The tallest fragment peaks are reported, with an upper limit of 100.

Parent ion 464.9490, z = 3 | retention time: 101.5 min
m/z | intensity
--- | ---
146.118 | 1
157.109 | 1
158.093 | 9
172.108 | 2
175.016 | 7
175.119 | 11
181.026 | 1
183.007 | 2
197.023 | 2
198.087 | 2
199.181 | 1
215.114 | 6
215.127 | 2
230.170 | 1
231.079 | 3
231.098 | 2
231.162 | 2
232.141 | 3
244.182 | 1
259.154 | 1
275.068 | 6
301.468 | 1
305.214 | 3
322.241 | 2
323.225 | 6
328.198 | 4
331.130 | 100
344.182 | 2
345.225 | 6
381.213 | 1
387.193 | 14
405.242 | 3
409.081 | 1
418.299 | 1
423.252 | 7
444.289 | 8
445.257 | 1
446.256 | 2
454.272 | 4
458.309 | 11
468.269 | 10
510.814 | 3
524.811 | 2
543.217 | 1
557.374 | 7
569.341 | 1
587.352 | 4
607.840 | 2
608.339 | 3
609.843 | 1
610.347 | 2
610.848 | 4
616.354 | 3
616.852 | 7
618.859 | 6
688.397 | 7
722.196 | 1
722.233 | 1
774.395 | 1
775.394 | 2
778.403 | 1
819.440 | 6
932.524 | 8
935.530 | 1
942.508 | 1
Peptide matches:
  (tmtpro)-RLMTEILGR - 0.99
Mods: a TMTpro tag on the N-terminus
Molecular formula: C54[13C]7H110N16[15N]2O16S
Error: +0.6 ppm
Bonds covered: 8 of 8
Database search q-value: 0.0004
Protein: Cleavage and polyadenylation specificity factor subunit 5 (Nudt21, Q9CQF3)
Species: Mus musculus
Fragment matches: y1-H2O = 157.109 | y1-NH3 = 158.093 | y1 = 175.119 | y2-NH3 = 215.114 | b1(2+) = 231.162 | y2 = 232.141 | cleaved tag = 305.214 | y3-NH3 = 328.198 | int. TEI = 344.182 | y3 = 345.225 | y4 = 458.309 | b5(2+) = 468.269 | b6(2+) = 524.811 | b2-NH3 = 557.374 | y5-H2O = 569.341 | y5 = 587.352 | y6 = 688.397 | y7 = 819.440 | y8 = 932.524 | b5 = 935.530

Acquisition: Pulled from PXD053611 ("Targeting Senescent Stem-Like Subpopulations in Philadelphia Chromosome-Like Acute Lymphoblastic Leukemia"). The analysed material came from Mus musculus. Sample details: run type: fraction series; material: leukemia cells from xenograft; health: CRLF2-rearranged Ph-like B-cell acute lymphoblastic leukemia; treatment: ruxolitinib in vivo; extract: TiO2 phosphopeptide enrichment; mixed channels: ruxolitinib 0, 3, 7, 28, 56 days in two xenograft models; fraction: 17. The peptides come from proteins digested with trypsin. Data were collected with HCD fragmentation on Q Exactive HF.